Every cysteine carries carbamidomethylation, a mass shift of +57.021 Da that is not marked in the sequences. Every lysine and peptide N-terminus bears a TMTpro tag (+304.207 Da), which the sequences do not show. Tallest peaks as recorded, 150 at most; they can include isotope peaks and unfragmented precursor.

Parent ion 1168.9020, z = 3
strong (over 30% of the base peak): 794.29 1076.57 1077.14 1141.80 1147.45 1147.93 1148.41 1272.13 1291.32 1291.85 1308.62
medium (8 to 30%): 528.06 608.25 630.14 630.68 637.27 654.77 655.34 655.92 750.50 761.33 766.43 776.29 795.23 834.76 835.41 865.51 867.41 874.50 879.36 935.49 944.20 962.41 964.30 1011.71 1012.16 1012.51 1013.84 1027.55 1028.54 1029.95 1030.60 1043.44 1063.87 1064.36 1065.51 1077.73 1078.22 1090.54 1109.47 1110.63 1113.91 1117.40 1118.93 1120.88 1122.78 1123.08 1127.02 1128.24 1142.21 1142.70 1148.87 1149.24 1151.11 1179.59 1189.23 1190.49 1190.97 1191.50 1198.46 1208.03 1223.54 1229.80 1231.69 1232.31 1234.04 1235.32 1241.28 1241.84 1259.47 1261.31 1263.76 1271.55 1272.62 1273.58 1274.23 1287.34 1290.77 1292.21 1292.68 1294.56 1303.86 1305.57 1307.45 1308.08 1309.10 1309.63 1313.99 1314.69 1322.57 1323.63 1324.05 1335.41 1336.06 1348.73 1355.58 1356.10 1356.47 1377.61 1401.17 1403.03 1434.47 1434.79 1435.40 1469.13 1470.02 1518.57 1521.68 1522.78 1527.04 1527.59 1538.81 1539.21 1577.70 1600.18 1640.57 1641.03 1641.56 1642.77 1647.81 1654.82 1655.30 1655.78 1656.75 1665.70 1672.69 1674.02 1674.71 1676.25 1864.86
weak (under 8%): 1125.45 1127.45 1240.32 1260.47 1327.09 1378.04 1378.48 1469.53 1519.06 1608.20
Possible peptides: {"ESSWPQGFGQLTQLGM(+15.99)EQHYELGEYIR isolated at M+1": "75%", "ESSWPQGFGQLTQLGM(+15.99)EQ(+0.98)HYELGEYIR": "10%", "none of these": "15%"}
Observed mass: 3503.684 Da (M+1 peak)
Fragment ions, taking the likeliest candidate:
608.25 b(3)
637.27 y(5)
750.50 y(6)
776.29 b(4)-H2O
794.29 b(4)
795.23 b(4) isotope
879.36 y(7)
1076.57 b(7)
1179.59 y(9)
1223.54 b(8)
1231.69 b(19) 2+
1307.45 y(10) or y(22) 2+
1355.58 y(23) 2+
1377.61 b(21) 2+
1434.47 b(22) 2+
1521.68 b(11)
1522.78 b(11) isotope
1640.57 y(13)

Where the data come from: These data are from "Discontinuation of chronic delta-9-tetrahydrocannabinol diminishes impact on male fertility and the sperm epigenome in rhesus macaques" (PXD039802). Source species: Macaca mulatta. Conditions of this sample: run type: fraction series; material: seminal fluid; mixed conditions: pre-THC, moderate THC, heavy THC and post-discontinuation samples plus pooled reference. The enzyme used for digestion was trypsin. Note that the instrument was Orbitrap Fusion. MS2 resolution: low (0.5 m/z tolerance).